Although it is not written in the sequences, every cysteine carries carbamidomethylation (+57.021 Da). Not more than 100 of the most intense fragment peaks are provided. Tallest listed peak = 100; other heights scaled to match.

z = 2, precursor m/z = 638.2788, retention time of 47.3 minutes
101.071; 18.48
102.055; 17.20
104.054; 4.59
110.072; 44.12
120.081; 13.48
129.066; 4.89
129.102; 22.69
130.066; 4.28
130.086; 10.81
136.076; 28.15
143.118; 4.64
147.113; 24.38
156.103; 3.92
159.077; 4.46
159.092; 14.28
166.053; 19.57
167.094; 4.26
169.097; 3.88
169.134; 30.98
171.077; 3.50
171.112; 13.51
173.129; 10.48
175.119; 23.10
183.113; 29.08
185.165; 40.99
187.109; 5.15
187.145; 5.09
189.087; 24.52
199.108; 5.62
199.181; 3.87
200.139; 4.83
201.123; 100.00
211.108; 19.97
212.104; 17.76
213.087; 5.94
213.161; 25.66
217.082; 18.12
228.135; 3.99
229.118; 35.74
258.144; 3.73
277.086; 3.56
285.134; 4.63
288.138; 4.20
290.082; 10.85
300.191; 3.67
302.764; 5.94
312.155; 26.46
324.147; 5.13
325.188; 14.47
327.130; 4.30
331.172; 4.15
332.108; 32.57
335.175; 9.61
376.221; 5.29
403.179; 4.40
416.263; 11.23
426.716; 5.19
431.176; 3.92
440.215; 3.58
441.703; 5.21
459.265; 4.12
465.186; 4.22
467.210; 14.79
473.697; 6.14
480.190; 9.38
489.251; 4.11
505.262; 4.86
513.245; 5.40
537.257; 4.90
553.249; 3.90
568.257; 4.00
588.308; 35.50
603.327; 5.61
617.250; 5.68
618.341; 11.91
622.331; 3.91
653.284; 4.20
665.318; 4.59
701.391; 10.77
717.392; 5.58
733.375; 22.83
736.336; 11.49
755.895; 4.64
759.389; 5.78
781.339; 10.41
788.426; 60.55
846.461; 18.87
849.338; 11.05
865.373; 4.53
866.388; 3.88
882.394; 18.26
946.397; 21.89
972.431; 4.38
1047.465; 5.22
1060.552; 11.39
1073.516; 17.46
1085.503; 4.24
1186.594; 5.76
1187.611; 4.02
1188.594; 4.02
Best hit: EVTPTMHWQM[Oxidation] (confidence 0.98)
Theoretical neutral mass: 1274.5424 Da | Share of listed intensity explained: 33% | Cleavages seen: 6 of 9 | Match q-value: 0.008 | Protein: Fat body protein 2 (Fbp2, P54398) | Location: 247-256 | Observed mass: 1274.543 Da
Annotated peaks: 166.05 (y(1)), 480.19 (y(3)), 617.25 (y(4)), 849.34 (y(6)), 946.40 (y(7)), 473.70 (y(7)++), 229.12 (b(2)), 277.09 (y(2)-NH3), 553.25 (y(4)-CH4SO), 882.39 (y(7)-CH4SO), 441.70 (y(7)-CH4SO++), 465.19 (y(7)-NH3++), 211.11 (b(2)-H2O), 312.16 (b(3)-H2O), 102.06 (a(1)), 201.12 (a(2)), 467.21 (int. PTMH), 653.28 (int. PTMHW), 781.34 (int. PTMHWQ), 101.07 (imm. Q), 104.05 (imm. M), 110.07 (imm. H), 159.09 (imm. W)

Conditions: Source organism: Drosophila melanogaster. Recorded for this sample: material: flight muscle. The peptides come from proteins digested with trypsin. Instrument used: Q Exactive HF. Fragmentation used: HCD.